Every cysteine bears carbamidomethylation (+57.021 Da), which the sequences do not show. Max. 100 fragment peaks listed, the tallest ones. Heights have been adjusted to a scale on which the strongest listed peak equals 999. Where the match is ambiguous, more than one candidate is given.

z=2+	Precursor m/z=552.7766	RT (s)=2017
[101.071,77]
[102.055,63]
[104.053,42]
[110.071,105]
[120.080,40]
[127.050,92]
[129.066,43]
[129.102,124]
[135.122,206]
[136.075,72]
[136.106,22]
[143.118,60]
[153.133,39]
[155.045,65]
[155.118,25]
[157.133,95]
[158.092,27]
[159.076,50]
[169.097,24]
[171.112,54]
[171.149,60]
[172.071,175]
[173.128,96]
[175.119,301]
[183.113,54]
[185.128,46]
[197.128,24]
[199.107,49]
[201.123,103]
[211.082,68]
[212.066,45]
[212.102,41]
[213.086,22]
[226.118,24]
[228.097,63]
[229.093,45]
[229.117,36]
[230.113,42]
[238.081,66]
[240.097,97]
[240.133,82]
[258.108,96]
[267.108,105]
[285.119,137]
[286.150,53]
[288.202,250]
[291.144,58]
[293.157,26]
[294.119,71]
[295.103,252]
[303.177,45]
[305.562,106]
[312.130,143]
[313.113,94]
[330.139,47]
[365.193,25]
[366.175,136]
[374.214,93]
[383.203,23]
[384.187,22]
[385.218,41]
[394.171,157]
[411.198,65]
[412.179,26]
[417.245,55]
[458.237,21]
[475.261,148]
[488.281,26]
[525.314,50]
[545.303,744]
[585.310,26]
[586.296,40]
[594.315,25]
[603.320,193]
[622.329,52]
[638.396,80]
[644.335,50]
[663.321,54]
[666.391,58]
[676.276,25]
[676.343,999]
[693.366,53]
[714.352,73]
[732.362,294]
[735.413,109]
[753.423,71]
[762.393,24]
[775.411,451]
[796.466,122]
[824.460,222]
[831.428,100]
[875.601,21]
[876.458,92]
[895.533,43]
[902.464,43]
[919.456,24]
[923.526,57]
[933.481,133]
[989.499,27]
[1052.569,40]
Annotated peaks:
int GA-CO 101.071
imm E 102.055
imm M 104.053
int GA 129.066
b2-NH3 155.045
y1-NH3 158.092
int GT 159.076
b2 172.071
int TV-CO 173.128
y1 175.119
int TV-H2O 183.113
int TV 201.123
b3-H2O 211.082
b3-NH3 212.066
b3 229.093
int GAE-H2O 240.097
int GAE 258.108
y2 288.202
b4-H2O 312.130
b4-NH3 313.113
b4 330.139
b5-H2O 411.198
b5-NH3 412.179
y3 417.245
y9-H2O++ 458.237
y4 488.281
y5 545.303
y6 676.343
y7 775.411
y8 876.458
y9 933.481
Sequence: GNGTVMGAELR (50%); GNGTVMGAEIR (50%)
These differ only by I and L, which have the same mass.

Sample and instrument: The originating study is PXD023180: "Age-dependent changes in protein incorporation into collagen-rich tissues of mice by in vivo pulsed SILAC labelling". Derived from Mus musculus. The sample: treatment: pulsed SILAC heavy lysine diet. enzyme=trypsin. MS2 fragmentation method: HCD.